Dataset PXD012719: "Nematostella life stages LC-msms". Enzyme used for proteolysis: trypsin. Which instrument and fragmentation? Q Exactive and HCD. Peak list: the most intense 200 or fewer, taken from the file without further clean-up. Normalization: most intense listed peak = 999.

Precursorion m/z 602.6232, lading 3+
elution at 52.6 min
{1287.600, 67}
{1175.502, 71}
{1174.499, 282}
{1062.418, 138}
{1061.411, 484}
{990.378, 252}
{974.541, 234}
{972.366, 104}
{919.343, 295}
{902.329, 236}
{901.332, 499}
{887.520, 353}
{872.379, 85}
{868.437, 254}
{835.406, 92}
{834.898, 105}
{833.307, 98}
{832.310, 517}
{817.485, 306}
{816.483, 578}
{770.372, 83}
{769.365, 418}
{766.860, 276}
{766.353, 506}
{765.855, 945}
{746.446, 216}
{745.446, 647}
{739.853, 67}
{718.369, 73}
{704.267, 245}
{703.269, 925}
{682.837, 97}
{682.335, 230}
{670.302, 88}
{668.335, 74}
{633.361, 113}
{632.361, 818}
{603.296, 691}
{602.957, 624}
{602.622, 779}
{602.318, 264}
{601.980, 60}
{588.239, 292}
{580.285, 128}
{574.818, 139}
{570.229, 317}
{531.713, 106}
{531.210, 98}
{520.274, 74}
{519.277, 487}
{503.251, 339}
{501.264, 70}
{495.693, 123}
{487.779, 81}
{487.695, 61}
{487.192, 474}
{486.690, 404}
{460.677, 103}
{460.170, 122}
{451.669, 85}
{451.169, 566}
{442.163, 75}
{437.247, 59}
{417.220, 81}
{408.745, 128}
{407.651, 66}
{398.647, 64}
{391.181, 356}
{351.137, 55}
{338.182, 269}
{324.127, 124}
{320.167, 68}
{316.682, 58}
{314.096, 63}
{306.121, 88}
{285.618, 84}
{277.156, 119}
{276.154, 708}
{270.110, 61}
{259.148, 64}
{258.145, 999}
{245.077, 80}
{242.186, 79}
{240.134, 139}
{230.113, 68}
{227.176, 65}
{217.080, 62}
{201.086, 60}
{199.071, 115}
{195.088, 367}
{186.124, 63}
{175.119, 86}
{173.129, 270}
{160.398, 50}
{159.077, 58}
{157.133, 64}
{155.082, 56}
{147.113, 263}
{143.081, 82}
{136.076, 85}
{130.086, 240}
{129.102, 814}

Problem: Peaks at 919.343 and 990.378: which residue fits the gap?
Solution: Taking the difference yields 71.035, in agreement with alanine (A), residue mass 71.037.

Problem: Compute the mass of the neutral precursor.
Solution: 1804.848 Da, the result of (m/z minus 1.00728) times 3.

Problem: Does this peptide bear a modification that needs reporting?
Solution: No.

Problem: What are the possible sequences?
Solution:
1. HGEYTDESAALIKDEK, high, 99%

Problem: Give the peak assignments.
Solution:
y1-H2O 129.102
y1-NH3 130.086
immonium Y 136.076
AA internal 143.081
y1 147.113
SA internal 159.077
b2 195.088
TD-H2O internal 199.071
TD internal 217.080
LI internal 227.176
SAA internal 230.113
IK internal 242.186
DE internal 245.077
y2-H2O 258.145
y2-H2O isotope 259.148
y2 276.154
y2 isotope 277.156
b5-H2O 2+ 285.618
b3-H2O 306.121
y5 2+ 316.682
b3 324.127
y3 391.181
b7-H2O 2+ 407.651
y7 2+ 408.745
b8-H2O 2+ 451.169
b8-H2O 2+ isotope 451.669
b8 2+ 460.170
b9-H2O 2+ 486.690
b4 487.192
y9 2+ 487.779
b9 2+ 495.693
y4-H2O 501.264
y4 519.277
b10 2+ 531.210
b10 2+ isotope 531.713
b5-H2O 570.229
b5 588.239
prec 3+ 602.622
prec 3+ isotope 602.957
prec 3+ 2nd isotope 603.296
y5 632.361
y5 isotope 633.361
b6 703.269
b6 isotope 704.267
y6 745.446
y6 isotope 746.446
b14 2+ 765.855
b14 2+ isotope 766.353
b14 2+ 2nd isotope 766.860
y7 816.483
y7 isotope 817.485
b7 832.310
b7 isotope 833.307
y15 2+ 834.898
y15 2+ isotope 835.406
y8 887.520
b8-H2O 901.332
b8-H2O isotope 902.329
b8 919.343
b9-H2O 972.366
y9 974.541
b9 990.378
b10 1061.411
b10 isotope 1062.418
b11 1174.499
b11 isotope 1175.502